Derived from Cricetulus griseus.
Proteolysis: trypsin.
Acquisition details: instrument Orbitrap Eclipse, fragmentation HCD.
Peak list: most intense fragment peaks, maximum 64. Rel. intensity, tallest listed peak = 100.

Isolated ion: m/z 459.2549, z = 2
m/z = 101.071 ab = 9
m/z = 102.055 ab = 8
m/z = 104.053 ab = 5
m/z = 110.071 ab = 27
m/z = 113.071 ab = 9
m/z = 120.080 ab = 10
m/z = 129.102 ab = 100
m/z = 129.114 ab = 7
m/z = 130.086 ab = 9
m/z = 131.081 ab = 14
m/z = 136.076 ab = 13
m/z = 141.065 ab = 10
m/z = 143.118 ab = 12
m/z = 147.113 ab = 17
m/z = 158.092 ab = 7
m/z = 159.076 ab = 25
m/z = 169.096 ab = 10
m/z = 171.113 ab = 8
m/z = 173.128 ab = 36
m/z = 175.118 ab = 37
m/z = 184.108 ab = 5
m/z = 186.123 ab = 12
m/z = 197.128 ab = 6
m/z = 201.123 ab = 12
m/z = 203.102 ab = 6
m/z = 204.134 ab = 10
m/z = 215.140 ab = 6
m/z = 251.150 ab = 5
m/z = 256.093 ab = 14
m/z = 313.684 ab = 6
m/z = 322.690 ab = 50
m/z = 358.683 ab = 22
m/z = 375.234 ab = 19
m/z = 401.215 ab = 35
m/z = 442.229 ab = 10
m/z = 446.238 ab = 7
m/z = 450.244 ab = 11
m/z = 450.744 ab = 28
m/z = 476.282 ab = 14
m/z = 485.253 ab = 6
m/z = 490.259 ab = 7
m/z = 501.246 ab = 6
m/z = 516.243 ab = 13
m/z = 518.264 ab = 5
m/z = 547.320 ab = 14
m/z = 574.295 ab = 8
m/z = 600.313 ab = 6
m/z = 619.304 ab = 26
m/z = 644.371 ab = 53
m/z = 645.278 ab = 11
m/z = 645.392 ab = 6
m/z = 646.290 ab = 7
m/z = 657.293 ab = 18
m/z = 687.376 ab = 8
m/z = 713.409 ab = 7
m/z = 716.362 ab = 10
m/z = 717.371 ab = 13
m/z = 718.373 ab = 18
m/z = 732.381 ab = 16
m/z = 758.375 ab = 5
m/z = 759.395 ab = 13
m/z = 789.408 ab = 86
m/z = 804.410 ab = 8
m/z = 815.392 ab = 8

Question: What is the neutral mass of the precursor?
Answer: 916.495 Da, obtained as 2 × (m/z − 1.00728).

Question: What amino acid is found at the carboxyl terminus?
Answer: It is arginine (R).

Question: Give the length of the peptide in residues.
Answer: Its length is 8 residues.

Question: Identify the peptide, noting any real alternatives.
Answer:
  KGIEDSLR	99%

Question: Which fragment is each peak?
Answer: 102.055 [Imm-E], 129.114 [Imm-R], 158.092 [y1-NH3], 169.096 [b2-NH3], 175.118 [y1], 186.123 [b2], 375.234 [y3], 450.744 [precursor-NH3(2+)], 490.259 [y4], 619.304 [y5], 732.381 [y6], 789.408 [y7]